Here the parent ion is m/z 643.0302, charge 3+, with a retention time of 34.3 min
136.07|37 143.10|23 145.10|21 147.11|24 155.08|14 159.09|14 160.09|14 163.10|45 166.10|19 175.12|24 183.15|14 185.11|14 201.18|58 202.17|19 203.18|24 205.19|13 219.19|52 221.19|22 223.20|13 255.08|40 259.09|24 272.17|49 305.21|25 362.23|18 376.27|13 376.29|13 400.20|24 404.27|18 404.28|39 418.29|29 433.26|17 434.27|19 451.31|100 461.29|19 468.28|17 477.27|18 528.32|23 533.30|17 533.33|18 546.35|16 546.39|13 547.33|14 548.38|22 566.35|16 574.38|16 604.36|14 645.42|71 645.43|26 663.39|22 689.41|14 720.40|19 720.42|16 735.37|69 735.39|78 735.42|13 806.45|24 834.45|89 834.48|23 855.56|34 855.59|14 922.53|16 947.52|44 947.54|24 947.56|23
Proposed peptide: [iTRAQ8plex]-LDSDVIIFGPDK[iTRAQ8plex]
Assignment confidence: probable, 90%
Close rivals: none found
Monoisotopic mass: 1926.0924 Da
Explained intensity: 22%
Backbone bonds with an ion: 8 of 11
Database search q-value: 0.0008
Neutral mass: 1926.069 Da
Residues the ladder does not order: L1-D2, S3-D4, I7-F8
Peak assignments: y1 451.31, b2 533.33, y7^2 547.33, y2 566.35, y3 663.39, y4 720.42, b4 735.39, b5 834.45, b6 947.54

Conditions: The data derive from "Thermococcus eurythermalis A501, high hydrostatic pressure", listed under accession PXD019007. The biological material was derived from Thermococcus eurythermalis. Quantitative proteomics of the hyperthermophilic, piezophilic archaeon Thermococcus eurythermalis A501 under extreme stresses, here high hydrostatic pressure. Cells grown at 40 MPa (at 85°C and 95°C) were compared with the optimal condition (85°C, pH 7, 2.3% NaCl, 10 MPa), using quadruplicate cultures and 8-plex iTRAQ labelling. Experimental condition: strain: A501; material: cells; medium: Thermococcales rich medium; genome: CP008887-CP008888. Proteolysis: trypsin. Instrument = TripleTOF 5600.